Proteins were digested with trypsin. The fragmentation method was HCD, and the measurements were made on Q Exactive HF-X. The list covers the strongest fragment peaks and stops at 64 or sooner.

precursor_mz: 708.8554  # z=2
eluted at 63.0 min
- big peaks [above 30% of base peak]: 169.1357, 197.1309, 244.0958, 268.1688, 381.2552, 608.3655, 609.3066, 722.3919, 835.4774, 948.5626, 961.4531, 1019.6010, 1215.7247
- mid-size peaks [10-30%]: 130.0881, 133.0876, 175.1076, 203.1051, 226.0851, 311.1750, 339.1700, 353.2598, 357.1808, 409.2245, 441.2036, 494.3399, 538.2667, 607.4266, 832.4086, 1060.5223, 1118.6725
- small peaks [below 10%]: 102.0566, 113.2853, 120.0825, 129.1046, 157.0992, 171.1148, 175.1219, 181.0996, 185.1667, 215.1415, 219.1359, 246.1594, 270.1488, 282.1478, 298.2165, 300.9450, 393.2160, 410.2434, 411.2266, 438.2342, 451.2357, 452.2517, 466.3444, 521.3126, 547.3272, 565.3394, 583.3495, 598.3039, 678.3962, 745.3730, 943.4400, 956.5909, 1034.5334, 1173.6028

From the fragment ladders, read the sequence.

Neutral precursor mass: 1415.696 Da, from m/z 708.8554 at charge 2+.

For the y series, read from the C-terminus and start from water plus a proton (19.018):
y1 175.1219: +156.1041 = R
y3 451.2357: +276.1138 = a gap consistent with E + F
y4 598.3039: +147.0682 = F
y5 745.3730: +147.0691 = F
y6 832.4086: +87.0356 = S
y7 961.4531: +129.0445 = E
y8 1060.5223: +99.0692 = V
y9 1173.6028: +113.0805 = L/I
From the last y ion to the whole peptide (MH+): 243.10 = a gap consistent with D + Q, or E + N, or G + W

b series, N-terminal end first, starting from the mass of a proton (1.007):
b2 244.0958: +243.0885 = a gap consistent with D + Q, or E + N, or G + W
b3 357.1808: +113.0850 = L/I

Result: {243.0885}LVESFF{276.1138}R, incomplete where a mass is shown. Each L may be isoleucine.

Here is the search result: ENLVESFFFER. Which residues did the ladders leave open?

The gap of 243.0885 is EN, calculated 243.086.
The gap of 276.1138 is FE, calculated 276.111.
Its calculated mass is 1415.672 Da, and the precursor gives 1415.696.

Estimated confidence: 0.99
Ions assigned: {"a(1)": 102.0566, "immonium F": 120.0825, "y(1)": 175.1219, "b(2)-H2O": 226.0851, "b(2)": 244.0958, "b(3)-H2O": 339.1700, "b(3)": 357.1808, "y(3)": 451.2357, "y(4)": 598.3039, "y(5)": 745.3730, "y(6)": 832.4086, "y(7)-H2O": 943.4400, "y(7)": 961.4531, "y(8)": 1060.5223, "y(9)": 1173.6028}